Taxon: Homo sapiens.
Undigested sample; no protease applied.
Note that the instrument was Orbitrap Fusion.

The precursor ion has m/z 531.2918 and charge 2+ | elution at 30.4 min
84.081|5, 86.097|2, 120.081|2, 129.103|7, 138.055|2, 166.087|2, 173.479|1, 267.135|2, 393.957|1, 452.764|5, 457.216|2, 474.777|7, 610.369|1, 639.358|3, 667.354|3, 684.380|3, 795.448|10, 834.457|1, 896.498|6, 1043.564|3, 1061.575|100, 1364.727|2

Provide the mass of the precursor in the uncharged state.
Subtract 1.00728 from the m/z and multiply the result by 2: 1060.569 Da.

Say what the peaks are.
[(166.087, "y1"), (267.135, "y2"), (457.216, "b4"), (667.354, "b6"), (795.448, "b7"), (896.498, "b8"), (639.358, "a6"), (1061.575, "prec"), (84.081, "imm(K-NH3)"), (86.097, "imm(L/I)"), (120.081, "imm(F)")]

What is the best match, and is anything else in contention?
GQDRPIKTF (0.99)

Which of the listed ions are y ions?
y1 and y2.

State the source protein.
F-box-like/WD repeat-containing protein TBL1XR1 (TBL1XR1, Q9BZK7), residues 337 to 345.